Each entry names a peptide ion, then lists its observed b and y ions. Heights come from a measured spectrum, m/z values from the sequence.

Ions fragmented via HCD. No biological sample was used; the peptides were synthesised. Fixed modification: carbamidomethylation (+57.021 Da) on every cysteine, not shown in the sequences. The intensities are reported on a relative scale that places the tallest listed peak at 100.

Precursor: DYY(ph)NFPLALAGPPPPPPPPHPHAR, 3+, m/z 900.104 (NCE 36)
175.119 12 y(1)
279.098 23 b(2)
357.693 7 y(6)²⁺
406.220 32 y(7)²⁺
454.746 49 y(8)²⁺
480.268 28 y(4)
503.272 85 y(9)²⁺
522.127 27 b(3)
551.799 65 y(10)²⁺
600.325 74 y(11)²⁺
617.327 7 y(5)
636.170 24 b(4)
648.852 43 y(12)²⁺
697.378 33 y(13)²⁺
714.379 22 y(6)
783.239 43 b(5)
811.432 38 y(7)
908.485 66 y(8)
958.536 13 y(19)²⁺
1005.538 90 y(9)
1064.412 19 b(8)
1102.590 98 y(10)
1199.643 100 y(11)
1296.696 62 y(12)
1393.749 22 y(13)
1450.770 21 y(14)

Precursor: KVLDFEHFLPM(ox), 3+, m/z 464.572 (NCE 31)
166.053 55 y(1)
228.171 5 b(2)
263.106 80 y(2)
341.255 3 b(3)
376.190 2 y(3)
435.229 100 b(7)²⁺
456.282 9 b(4)
508.764 86 b(8)²⁺
565.306 45 b(9)²⁺
603.350 4 b(5)
732.393 17 b(6)
789.360 19 y(6)
869.452 33 b(7)
1016.520 7 b(8)
1129.604 3 b(9)

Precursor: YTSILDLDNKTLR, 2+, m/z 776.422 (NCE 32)
175.119 10 y(1)
265.118 25 b(2)
288.203 5 y(2)
352.150 13 b(3)
389.251 10 y(3)
430.253 6 y(7)²⁺
465.234 7 b(4)
487.767 5 y(8)²⁺
517.346 6 y(4)
544.309 23 y(9)²⁺
578.318 2 b(5)
600.851 12 y(10)²⁺
631.389 35 y(5)
644.367 37 y(11)²⁺
693.345 3 b(6)
694.891 20 y(12)²⁺
746.416 32 y(6)
859.500 48 y(7)
974.527 100 y(8)
1087.611 97 y(9)
1200.695 15 y(10)
1287.727 35 y(11)
1388.774 3 y(12)